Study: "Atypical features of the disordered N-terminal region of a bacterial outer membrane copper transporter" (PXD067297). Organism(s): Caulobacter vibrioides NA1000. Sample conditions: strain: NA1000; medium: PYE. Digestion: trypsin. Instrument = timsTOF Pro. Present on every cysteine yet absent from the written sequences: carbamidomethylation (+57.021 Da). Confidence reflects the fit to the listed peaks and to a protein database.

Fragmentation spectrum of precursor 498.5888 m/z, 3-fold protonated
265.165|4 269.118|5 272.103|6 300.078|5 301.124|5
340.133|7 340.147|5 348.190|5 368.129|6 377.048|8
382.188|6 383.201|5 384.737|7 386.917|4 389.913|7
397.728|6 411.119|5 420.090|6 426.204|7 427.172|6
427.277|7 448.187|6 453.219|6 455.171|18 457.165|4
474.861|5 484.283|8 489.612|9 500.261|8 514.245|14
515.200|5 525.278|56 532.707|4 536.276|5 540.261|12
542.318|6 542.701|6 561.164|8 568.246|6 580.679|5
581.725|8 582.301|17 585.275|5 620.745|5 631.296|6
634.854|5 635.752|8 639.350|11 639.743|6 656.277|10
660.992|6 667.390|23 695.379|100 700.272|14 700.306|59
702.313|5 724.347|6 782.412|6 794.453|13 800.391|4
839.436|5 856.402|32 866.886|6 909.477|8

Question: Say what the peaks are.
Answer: y3+ = 383.201; y4+ = 514.245; y5+ = 585.275; y6+ = 700.306; y8+ = 856.402; b5+ = 525.278; b7+ = 695.379; b7++ = 348.190; b8+ = 794.453; b8++ = 397.728; b9+ = 909.477; y5-NH3+ = 568.246; a7+ = 667.390; internal MHI = 382.188; internal DAMH = 455.171

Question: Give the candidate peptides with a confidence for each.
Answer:
1. VRPGDLGVDAMHIN, very strong, 99%

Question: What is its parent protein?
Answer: Probable glycine dehydrogenase (decarboxylating) subunit 2 (gcvPB, Q9A354), residues 280 to 293.

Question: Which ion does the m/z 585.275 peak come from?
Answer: The signal at m/z 585.275 corresponds to y5+, namely the last 5 residues (AMHIN), charge 1+.

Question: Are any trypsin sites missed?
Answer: It has none.

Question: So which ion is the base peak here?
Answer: The m/z 695.379 peak is b7+, meaning the first 7 residues (VRPGDLG), charge 1+.